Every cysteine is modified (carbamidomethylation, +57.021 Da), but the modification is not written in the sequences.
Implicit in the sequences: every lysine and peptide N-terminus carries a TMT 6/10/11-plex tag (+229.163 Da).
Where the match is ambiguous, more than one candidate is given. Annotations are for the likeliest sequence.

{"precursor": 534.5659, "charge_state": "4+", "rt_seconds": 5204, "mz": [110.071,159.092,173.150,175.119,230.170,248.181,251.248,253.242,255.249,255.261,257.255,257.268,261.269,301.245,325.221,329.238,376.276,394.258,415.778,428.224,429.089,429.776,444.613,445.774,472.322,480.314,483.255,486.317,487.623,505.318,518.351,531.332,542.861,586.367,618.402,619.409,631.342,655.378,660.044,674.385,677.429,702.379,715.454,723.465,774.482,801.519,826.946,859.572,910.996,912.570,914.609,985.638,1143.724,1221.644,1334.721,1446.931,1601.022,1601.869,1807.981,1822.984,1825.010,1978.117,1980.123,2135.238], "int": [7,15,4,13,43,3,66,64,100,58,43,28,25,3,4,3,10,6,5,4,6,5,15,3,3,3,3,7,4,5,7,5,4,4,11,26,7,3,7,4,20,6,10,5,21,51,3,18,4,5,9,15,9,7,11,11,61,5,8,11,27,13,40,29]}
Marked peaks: 175.119 y1, 619.409 y3, 1221.644 y8, 1334.721 y9, 329.238 b1, 801.519 b3, 914.609 b4, 985.638 b5, 586.367 b6^2, 301.245 a1, 2135.238 parent, 159.092 imm. W, 230.170 tag ion
Best match: VKDIAWTEDSKR
Assignment confidence: 0.99
Close rivals: none found
Chemical formula: C87[13C]12H162N21[15N]3O27
Monoisotopic mass: 2134.2355 Da
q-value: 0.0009
Organism: Cyprinodon variegatus
Neutral mass: 2134.234 Da
Order not shown by the fragments: K2-D3, T7-D9, S10-K11

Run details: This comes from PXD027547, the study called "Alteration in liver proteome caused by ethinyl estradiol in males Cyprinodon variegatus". Species sampled: Cyprinodon variegatus. Sample details: run type: fraction series; material: liver; sex: male; TMT mix: 5 ethinyl estradiol 100 ng/L pools and 5 solvent control (DMSO) pools; time: 7 days exposure. The peptides result from digestion with trypsin. Acquired on LTQ Orbitrap Elite.